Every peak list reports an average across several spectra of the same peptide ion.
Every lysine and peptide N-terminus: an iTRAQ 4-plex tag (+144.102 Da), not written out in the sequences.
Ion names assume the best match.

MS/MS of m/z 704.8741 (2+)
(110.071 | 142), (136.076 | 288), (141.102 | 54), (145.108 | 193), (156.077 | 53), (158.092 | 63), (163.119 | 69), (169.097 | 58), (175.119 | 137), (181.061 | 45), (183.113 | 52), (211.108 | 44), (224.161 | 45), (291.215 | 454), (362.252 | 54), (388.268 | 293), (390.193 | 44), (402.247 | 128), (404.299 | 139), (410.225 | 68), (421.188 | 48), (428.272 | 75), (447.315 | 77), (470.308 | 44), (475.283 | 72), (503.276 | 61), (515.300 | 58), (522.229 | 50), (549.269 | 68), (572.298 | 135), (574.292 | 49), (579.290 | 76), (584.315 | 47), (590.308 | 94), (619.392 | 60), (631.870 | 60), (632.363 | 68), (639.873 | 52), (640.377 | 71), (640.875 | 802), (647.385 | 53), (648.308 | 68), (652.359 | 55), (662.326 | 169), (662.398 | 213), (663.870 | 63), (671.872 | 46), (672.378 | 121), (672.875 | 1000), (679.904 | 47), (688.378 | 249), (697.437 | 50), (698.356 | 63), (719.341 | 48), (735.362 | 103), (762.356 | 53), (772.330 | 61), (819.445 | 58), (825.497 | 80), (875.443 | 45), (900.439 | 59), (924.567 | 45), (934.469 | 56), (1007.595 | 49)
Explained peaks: y1+ (175.119), y5+ (647.385), b2+ (421.188), b4+ (648.308), b5+ (762.356), b6+ (875.443), y1-NH3+ (158.092), y4-CH4SO+ (470.308), y6-CH4SO+ (697.437), y7-CH4SO+ (825.497), y8-CH4SO+ (924.567), b4-CH4SO+ (584.315), b5-CH4SO+ (698.356), parent-CH4SO++ (672.875), cleaved tag (145.108)
Likeliest peptide: EM(ox)VQNLM(ox)VLR, probability 90%
Mods: oxidation on M2 and oxidation on M7 | Chemical formula: C56[13C]3H105N16[15N]O18S2 | Monoisotopic mass: 1407.7336 Da | Explained intensity: 27% | Stretches of unproven order: E1-M2, V3-Q4, M7-L9

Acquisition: The analysed material came from Plasmodium falciparum. These are HCD spectra.